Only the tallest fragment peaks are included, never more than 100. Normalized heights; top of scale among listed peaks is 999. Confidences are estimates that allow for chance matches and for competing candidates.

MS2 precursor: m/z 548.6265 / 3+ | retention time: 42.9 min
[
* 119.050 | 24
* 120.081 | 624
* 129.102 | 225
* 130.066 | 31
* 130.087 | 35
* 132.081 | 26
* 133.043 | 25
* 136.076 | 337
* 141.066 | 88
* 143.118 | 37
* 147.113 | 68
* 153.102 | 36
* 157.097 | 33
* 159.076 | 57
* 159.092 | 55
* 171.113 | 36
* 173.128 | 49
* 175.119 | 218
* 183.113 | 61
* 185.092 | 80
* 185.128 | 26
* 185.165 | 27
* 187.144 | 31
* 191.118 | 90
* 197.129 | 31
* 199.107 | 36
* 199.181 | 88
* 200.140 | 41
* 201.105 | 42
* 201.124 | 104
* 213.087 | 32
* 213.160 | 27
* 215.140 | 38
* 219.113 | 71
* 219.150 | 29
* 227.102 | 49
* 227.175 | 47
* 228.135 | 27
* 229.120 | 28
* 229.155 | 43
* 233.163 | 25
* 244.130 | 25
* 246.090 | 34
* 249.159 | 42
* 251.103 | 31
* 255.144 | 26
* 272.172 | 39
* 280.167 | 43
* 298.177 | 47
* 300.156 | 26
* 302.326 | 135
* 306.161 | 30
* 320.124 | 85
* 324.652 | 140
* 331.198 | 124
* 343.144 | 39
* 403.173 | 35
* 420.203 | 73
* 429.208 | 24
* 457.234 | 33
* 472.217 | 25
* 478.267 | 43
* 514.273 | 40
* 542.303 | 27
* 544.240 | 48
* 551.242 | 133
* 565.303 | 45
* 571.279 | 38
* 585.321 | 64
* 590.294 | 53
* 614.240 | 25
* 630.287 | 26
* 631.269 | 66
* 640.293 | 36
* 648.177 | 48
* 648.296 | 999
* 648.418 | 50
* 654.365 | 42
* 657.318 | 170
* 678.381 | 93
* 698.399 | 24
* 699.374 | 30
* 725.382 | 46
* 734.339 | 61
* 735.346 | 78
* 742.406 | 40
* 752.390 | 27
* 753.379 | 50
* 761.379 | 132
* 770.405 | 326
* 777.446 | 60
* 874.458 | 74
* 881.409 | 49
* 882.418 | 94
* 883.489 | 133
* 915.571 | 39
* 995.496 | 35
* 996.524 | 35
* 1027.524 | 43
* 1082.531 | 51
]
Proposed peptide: ANKDDILIIPMNMR (98%)
Chemical formula: C70H122N20O21S2
Mass error: +2.5 ppm
Explained intensity: 37%
Backbone bonds with an ion: 10 of 13
Neutral mass: 1642.858 Da
Explained peaks:
mz,ion
175.12,y1
306.16,y2
324.65,y5²⁺
343.14,PMN internal
403.17,y3-NH3
420.20,y3
429.21,b4
542.30,y9-NH3²⁺
544.24,b5
551.24,y4
631.27,y5-NH3
640.29,b6-NH3
648.30,y5
657.32,b6
742.41,a7
752.39,b7-H2O
753.38,b7-NH3
761.38,y6
770.41,b7
874.46,y7
883.49,b8
Apparently also in the isolation window: ADIYPSLFYVC(cam)HR/3 at m/z 547.60, with b3 300.16, y4 571.28, y5 734.34, y6 881.41

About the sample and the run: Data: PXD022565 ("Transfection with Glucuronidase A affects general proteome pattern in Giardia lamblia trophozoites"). Material from Giardia duodenalis assemblage B was analysed. The sample: strain: WBC6; material: trophozoites; genotype: wild type (untransfected); medium: modified TYI-S-33. The enzyme used for digestion was trypsin. The peptide ions were fragmented by HCD; the mass spectrometer was Q Exactive HF.